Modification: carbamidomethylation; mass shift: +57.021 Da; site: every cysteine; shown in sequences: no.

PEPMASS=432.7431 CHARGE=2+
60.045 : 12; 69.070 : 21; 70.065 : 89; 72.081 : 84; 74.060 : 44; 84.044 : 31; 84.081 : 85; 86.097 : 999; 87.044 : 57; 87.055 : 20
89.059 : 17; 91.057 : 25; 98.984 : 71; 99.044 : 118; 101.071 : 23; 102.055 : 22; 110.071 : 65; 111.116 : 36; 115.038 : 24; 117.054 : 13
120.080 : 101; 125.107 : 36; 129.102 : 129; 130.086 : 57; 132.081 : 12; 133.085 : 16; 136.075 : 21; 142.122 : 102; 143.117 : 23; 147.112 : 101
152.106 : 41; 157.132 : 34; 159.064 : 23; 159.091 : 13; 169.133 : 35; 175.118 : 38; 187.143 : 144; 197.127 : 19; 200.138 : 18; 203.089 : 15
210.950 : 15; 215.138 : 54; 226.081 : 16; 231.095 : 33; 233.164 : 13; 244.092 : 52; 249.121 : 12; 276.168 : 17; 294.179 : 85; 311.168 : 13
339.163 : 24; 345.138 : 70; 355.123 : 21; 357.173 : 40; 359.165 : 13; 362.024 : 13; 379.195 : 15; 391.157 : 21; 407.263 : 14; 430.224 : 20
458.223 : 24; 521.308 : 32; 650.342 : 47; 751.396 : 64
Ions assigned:
147.112,y1 +K
650.342,y5
751.396,y6 +T
215.138,b2 +LT
129.102,y1-H2O
130.086,y1-NH3
197.127,b2-H2O
187.143,a2
226.081,int. EN-H2O
244.092,int. EN
74.060,imm(T)
84.044,imm(E-H2O)
84.081,imm(K-NH3)
86.097,imm(L/I)
87.055,imm(N)
102.055,imm(E)
120.080,imm(F)
Hits:
#1 LTFENIK [high]
Modified residues: none | Calculated monoisotopic mass: 863.4753 Da | Mass error: -4.2 ppm | Matched intensity: 56% | Backbone bonds with an ion: 3 of 6 | Residues the ladder does not order: F3-I6

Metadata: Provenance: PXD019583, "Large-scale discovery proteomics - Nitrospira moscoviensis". Material from Nitrospira moscoviensis was analysed. Recorded for this sample: run type: fraction series; strain: M-1; genome: NZ_CP011801.1; material: cells; medium: NOB mineral salts medium with nitrite; setting: membrane bioreactor, steady state; extract: soluble protein fraction, high pH reversed-phase fractionated; fraction: high pH fraction 4. Digestion protease: trypsin. Spectrometer: Q Exactive.